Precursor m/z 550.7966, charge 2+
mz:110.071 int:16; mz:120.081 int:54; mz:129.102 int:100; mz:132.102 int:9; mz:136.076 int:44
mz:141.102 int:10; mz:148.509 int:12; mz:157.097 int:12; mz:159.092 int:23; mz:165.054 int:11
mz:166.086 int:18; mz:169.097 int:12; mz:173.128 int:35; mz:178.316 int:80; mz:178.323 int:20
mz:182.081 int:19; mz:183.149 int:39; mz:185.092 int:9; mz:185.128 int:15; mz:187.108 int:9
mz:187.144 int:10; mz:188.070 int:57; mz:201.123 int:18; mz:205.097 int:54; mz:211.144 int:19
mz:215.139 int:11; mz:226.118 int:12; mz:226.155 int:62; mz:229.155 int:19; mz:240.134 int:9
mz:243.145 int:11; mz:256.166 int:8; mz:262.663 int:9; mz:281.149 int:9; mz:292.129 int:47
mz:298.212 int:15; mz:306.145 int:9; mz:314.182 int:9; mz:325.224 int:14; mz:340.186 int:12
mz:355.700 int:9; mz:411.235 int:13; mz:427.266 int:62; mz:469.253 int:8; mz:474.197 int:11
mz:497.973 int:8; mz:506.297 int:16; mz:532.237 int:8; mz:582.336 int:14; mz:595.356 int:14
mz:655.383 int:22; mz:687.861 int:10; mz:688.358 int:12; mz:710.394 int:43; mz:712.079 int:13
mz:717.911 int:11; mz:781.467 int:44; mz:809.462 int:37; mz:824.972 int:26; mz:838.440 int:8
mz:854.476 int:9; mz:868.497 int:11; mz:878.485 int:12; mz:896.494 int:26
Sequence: SPRQIQVSW
Reliability: 99%
Other possibilities: none in contention
Formula: C49H77N15O14; Explained intensity: 25%; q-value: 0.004; Source protein: Immunoglobulin heavy constant mu (IGHM, P01871); Protein positions: 140-148; Precursor neutral mass: 1099.579 Da; Order taken from the database: S1-P2, R3-Q4
Peak assignments: 205.10 y1, 292.13 y2, 781.47 a7, 710.39 b6, 809.46 b7, 896.49 b8, 159.09 immonium W, 582.34 b5, 157.10 a2, 878.49 b8-H2O, 868.50 a8, 185.09 b2, 355.70 b6++, 469.25 b4

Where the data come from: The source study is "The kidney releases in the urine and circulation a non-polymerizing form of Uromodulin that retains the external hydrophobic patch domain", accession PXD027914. Sample organism: Homo sapiens. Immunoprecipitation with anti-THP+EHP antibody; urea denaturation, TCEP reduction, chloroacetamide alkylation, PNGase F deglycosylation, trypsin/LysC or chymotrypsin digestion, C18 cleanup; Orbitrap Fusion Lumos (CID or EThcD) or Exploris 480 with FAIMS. Experimental condition: method: Orbitrap Fusion Lumos, chymotrypsin digest, EThcD. Proteolysis was carried out with chymotrypsin. The fragmentation method was HCD.